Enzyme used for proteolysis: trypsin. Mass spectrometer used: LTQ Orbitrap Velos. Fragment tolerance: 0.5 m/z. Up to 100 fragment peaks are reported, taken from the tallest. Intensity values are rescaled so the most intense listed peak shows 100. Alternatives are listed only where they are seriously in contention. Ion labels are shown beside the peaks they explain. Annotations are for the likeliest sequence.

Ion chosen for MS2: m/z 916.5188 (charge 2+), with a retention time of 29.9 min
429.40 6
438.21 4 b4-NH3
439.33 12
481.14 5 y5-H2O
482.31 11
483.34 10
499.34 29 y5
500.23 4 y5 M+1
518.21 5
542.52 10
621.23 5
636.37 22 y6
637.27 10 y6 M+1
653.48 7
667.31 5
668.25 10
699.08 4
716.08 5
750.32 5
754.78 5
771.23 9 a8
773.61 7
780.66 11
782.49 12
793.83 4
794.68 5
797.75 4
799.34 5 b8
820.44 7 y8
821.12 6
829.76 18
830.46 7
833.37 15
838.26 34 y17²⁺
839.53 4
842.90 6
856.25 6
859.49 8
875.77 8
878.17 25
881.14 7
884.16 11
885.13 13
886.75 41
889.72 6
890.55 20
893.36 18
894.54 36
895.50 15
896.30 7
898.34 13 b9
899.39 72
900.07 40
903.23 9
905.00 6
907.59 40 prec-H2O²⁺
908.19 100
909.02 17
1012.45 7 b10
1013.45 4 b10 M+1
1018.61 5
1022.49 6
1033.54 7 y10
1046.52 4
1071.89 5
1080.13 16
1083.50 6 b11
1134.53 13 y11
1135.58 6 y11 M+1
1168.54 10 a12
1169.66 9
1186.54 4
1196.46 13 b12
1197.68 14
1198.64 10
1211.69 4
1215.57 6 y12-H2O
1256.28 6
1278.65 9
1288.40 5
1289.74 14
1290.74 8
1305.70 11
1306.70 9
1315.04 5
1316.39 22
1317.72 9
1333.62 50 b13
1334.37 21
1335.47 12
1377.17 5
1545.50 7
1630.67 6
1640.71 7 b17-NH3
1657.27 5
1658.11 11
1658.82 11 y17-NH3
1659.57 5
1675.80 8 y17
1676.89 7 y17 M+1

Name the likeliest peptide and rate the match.
RLQGSGVTVNALHPGVAR (confidence 99%)

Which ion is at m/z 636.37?
m/z 636.37 = y6; the last 6 residues (HPGVAR), charge 1+.

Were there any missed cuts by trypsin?
1: after R1.